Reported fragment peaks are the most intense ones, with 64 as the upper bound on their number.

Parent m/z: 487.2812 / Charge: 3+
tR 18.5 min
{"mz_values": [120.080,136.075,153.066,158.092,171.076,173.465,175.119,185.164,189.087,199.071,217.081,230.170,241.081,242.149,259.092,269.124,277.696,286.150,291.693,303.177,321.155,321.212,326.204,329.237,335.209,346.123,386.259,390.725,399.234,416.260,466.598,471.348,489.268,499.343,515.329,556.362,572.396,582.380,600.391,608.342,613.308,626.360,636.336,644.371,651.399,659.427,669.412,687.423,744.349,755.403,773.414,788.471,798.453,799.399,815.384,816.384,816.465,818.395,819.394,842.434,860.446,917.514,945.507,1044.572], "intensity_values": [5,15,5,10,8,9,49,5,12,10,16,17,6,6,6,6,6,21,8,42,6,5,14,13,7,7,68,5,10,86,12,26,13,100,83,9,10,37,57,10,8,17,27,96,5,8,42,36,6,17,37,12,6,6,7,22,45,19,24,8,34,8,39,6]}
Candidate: [TMT6plex]-VGLTSEEVIQR
Match probability: 0.99
Modified residues: a TMT 6/10/11-plex tag on the N-terminus; Formula: C60[13C]4H111N16[15N]O21; Matched intensity: 81%; Backbone bonds with an ion: 10 of 10; From protein: Plasma membrane ATPase (CTHT_0008510, G0S027); Position in protein: 83-93
Fragment matches:
mz,ion
499.343,b3+
644.371,y5+
416.260,y3+
515.329,y4+
386.259,b2+
600.391,b4+
175.119,y1+
816.465,b6+
303.177,y2+
669.412,b5-H2O+
945.507,b7+
582.380,b4-H2O+
773.414,y6+
687.423,b5+
860.446,y7+
471.348,a3+
286.150,y2-NH3+
755.403,y6-H2O+
626.360,y5-H2O+
230.170,cleaved tag
217.081,internal-SE
329.237,b1+
189.087,internal-TS
788.471,a6+
399.234,y3-NH3+
199.071,internal-SE-H2O
572.396,a4+
158.092,y1-NH3+
917.514,a7+
659.427,a5+
171.076,internal-TS-H2O
842.434,y7-H2O+
346.123,internal-SEE
241.081,internal-EE-H2O
242.149,internal-IQ
259.092,internal-EE
798.453,b6-H2O+
1044.572,b8+

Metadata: Organism of origin: Thermochaetoides thermophila. Experimental condition: strain: CGMCC 3.17990; material: mycelium; medium: CCM medium; time: 3 days growth; temperature: 30, 50 and 55 °C mixed in one TMT set; fraction: 13. The enzyme used for digestion was trypsin. Instrument used: Q Exactive Plus. Fragmentation used: HCD.